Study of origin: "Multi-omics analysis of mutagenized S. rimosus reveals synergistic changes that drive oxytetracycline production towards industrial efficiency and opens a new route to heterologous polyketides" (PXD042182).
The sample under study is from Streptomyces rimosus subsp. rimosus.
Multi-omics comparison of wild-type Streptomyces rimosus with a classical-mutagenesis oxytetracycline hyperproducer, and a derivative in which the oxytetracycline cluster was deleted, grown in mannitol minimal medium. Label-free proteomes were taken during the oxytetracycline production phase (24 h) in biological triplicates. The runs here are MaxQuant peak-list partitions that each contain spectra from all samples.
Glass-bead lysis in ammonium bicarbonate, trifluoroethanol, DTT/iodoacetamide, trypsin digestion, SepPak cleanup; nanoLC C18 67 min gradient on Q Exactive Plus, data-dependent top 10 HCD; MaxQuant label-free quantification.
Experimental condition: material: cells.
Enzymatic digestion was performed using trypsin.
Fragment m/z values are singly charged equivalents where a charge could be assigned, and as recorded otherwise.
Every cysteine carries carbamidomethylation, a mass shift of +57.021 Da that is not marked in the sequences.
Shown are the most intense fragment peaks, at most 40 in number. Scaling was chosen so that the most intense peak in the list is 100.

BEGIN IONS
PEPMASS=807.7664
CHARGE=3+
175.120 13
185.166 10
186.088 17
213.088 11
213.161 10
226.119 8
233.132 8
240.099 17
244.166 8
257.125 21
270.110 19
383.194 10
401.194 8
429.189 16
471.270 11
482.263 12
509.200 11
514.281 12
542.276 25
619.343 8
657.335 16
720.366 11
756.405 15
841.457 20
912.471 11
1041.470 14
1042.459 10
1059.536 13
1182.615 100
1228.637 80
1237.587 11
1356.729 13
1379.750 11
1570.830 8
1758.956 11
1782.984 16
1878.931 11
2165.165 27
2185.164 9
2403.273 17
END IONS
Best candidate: QGAPDGLVIVDKPAGFTSHDVVAK
Estimated confidence: 0.90
Modified residues: none
Chemical formula: C108H173N29O34
Theoretical neutral mass: 2420.2700 Da
Error: +3.1 ppm
Neutral mass: 2420.277 Da
Order taken from the database: Q1-G2, P4-L7, V8-I9, V10-D11, P13-K24
Fragment annotation: b2 = 186.09, internal-GAP = 226.12, b3-17 = 240.10, b3 = 257.13, internal-PDG = 270.11, internal-PDGL = 383.19, internal-PDGLV = 482.26, b6-17 = 509.20, b8-18 = 720.37, y12 = 1228.64, y13 = 1356.73, y15 = 1570.83, y17 = 1782.98, y21 = 2165.17